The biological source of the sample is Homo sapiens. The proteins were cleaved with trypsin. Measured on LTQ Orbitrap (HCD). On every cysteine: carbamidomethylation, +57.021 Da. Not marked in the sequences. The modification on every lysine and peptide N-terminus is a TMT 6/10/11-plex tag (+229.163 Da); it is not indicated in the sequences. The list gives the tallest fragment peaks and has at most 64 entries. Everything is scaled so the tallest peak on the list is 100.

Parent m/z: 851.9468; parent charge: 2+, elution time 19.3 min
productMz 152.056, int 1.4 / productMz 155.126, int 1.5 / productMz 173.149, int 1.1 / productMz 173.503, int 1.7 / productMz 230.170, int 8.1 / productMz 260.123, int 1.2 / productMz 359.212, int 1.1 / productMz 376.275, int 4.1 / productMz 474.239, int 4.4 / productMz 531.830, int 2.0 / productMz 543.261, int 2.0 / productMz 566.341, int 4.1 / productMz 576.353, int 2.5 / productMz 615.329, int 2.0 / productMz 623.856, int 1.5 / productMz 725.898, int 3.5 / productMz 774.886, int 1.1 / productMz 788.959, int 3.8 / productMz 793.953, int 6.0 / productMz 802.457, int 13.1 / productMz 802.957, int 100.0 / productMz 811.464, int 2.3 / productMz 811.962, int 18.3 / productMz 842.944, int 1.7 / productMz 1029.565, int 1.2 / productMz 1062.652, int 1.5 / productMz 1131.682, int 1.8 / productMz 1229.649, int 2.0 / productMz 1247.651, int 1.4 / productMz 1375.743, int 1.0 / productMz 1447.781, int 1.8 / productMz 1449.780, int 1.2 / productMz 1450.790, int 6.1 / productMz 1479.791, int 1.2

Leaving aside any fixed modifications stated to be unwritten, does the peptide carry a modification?
Yep: phosphorylation on S3.

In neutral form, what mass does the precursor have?
It is 1701.879 Da, since (m/z − 1.00728) × 2 gives that value.

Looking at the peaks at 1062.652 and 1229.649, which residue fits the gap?
A difference of 166.997 is observed; it matches serine (S) with phosphorylation, residue mass 166.998.

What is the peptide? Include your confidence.
1) EDS[Phospho]KEAEK (confidence 90%)
2) EDS[Phospho]EKEAK (confidence 5%)
More than one sequence is compatible with the scan.

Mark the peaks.
230.170 = tag ion, 359.212 = b1, 376.275 = y1, 474.239 = b2, 531.830 = y5(2+), 543.261 = b3-H3PO4, 566.341 = y6-H3PO4(2+), 576.353 = y3, 615.329 = y6(2+), 623.856 = y7-H3PO4(2+), 802.957 = p-H3PO4(2+), 842.944 = p-H2O(2+), 1029.565 = b5-H3PO4, 1062.652 = y5, 1131.682 = y6-H3PO4, 1229.649 = y6

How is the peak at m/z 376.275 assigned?
The ion observed at m/z 376.275 is y1. It represents the last residue (K), charge 1+.

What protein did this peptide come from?
Chromogranin-A (CHGA, P10645), residues 134 to 141.

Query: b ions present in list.
b1 and b2.